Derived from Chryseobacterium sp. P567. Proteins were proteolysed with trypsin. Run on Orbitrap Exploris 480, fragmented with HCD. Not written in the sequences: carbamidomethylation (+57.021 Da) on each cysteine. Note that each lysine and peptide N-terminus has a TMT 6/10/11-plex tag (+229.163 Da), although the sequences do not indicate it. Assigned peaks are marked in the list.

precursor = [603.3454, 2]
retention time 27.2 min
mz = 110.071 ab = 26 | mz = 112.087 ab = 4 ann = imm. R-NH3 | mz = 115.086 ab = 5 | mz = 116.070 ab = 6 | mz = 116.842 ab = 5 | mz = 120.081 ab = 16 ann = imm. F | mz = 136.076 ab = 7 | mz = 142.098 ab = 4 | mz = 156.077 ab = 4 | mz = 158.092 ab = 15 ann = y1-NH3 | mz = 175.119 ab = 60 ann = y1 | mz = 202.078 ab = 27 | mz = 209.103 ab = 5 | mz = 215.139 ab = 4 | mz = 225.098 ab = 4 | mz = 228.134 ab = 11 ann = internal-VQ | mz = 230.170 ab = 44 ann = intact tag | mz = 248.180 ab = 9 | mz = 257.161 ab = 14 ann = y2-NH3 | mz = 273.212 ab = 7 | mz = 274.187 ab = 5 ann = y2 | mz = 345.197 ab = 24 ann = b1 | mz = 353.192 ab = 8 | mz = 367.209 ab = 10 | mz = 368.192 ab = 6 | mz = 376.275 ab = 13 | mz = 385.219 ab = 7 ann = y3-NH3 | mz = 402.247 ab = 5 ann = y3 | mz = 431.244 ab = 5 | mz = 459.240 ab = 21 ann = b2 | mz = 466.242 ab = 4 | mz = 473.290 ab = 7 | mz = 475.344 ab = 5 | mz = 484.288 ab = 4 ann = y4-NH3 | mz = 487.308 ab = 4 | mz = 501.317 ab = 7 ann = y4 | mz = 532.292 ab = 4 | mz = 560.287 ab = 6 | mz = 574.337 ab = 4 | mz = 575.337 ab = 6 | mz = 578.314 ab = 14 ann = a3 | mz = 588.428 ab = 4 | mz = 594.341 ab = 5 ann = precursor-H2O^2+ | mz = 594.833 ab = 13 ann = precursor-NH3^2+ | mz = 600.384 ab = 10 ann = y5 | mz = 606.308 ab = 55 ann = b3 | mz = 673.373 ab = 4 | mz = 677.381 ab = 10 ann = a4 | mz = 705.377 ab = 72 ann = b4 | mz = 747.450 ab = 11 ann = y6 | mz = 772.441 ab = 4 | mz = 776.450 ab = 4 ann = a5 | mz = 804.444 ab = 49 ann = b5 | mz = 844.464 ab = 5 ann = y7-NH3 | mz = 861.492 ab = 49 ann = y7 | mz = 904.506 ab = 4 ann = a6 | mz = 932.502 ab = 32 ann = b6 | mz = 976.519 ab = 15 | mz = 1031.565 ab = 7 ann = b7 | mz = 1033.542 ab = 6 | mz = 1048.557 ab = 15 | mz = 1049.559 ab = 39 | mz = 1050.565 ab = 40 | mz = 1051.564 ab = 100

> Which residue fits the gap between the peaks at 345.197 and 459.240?
The difference is 114.043, which corresponds to asparagine (N), residue mass 114.043.

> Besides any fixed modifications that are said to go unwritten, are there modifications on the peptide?
None to report.

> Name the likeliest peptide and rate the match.
DNFVVQVR (confidence 0.99)

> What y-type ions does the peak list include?
y1, y2, y3, y4, y5, y6 and y7.

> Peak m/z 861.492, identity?
The identity of the m/z 861.492 peak is y7: the last 7 residues (NFVVQVR), charge 1+.